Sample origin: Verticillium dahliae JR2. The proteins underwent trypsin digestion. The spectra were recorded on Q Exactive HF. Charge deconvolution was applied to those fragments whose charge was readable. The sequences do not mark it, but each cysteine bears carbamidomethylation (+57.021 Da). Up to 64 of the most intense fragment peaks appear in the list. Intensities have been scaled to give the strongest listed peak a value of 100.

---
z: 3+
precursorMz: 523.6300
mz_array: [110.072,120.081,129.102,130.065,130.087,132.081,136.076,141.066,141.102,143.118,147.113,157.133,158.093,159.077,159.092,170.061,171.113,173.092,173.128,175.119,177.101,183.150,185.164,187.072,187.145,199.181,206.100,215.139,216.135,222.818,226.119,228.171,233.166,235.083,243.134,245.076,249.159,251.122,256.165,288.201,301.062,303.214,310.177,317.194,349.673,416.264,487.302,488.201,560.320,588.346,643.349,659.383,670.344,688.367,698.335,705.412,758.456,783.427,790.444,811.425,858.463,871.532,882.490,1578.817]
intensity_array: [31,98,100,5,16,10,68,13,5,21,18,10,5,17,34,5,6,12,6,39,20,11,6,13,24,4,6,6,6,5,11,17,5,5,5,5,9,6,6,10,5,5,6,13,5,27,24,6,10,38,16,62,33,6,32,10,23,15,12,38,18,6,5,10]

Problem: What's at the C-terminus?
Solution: That is arginine (R).

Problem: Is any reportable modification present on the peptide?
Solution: No modification to report.

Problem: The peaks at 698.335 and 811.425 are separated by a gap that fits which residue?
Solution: Peak-to-peak difference 113.090; matches leucine or isoleucine (L/I), residue mass 113.084.

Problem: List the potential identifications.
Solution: NGRCPILVATAVAAR 99%

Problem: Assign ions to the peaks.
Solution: y1-NH3 = 158.093 | y1 = 175.119 | y3 = 317.194 | b6(2+) = 349.673 | y4 = 416.264 | y5 = 487.302 | b4 = 488.201 | y6 = 588.346 | y7 = 659.383 | a6 = 670.344 | b6 = 698.335 | y8 = 758.456 | a7 = 783.427 | b7 = 811.425 | y9 = 871.532

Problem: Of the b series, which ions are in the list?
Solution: b4, b6 and b7.

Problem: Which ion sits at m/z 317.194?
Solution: Identity of m/z 317.194: y3 - the last 3 residues (AAR), charge 1+.